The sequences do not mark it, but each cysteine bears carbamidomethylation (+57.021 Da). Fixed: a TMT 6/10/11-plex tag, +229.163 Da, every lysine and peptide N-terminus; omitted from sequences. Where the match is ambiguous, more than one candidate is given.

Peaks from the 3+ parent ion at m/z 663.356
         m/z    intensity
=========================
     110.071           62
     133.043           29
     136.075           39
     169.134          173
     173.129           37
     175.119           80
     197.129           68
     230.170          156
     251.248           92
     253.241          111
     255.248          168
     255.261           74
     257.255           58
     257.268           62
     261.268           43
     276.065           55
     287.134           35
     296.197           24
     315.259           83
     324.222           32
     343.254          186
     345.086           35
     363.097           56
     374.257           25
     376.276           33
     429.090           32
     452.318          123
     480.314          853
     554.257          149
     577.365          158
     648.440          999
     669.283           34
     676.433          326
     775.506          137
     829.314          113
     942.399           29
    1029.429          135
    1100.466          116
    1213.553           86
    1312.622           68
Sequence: IHPVVLASICDSYER
ID confidence: 0.99
Mods: only the fixed ones; Molecular formula: C85[13C]4H143N22[15N]O26S; Calculated mass: 1987.0400 Da; Explained intensity: 85%; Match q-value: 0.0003; Source protein: Eukaryotic translation initiation factor 3 subunit F (EIF3F, A0A3Q2CT73); Residues: 10-24; Measured neutral mass: 1987.046 Da
Labelled peaks: 110.071 (H immonium) | 133.043 (C(cam) immonium) | 136.075 (Y immonium) | 169.134 (internal PV-CO) | 175.119 (y1) | 197.129 (internal PV) | 230.170 (cleaved tag) | 276.065 (internal CD) | 287.134 (y2-NH3) | 296.197 (internal PVV) | 315.259 (a1) | 343.254 (b1) | 345.086 (internal CDS-H2O) | 363.097 (internal CDS) | 452.318 (a2) | 480.314 (b2) | 554.257 (y4) | 577.365 (b3) | 648.440 (a4) | 669.283 (y5) | 676.433 (b4) | 775.506 (b5) | 829.314 (y6) | 942.399 (y7) | 1029.429 (y8) | 1100.466 (y9) | 1213.553 (y10) | 1312.622 (y11)

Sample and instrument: Material from Cyprinodon variegatus was analysed. Recorded for this sample: run type: fraction series; material: liver; sex: male; TMT mix: 5 ethinyl estradiol 100 ng/L pools and 5 solvent control (DMSO) pools; time: 7 days exposure. The protease here was trypsin. Which instrument? LTQ Orbitrap Elite.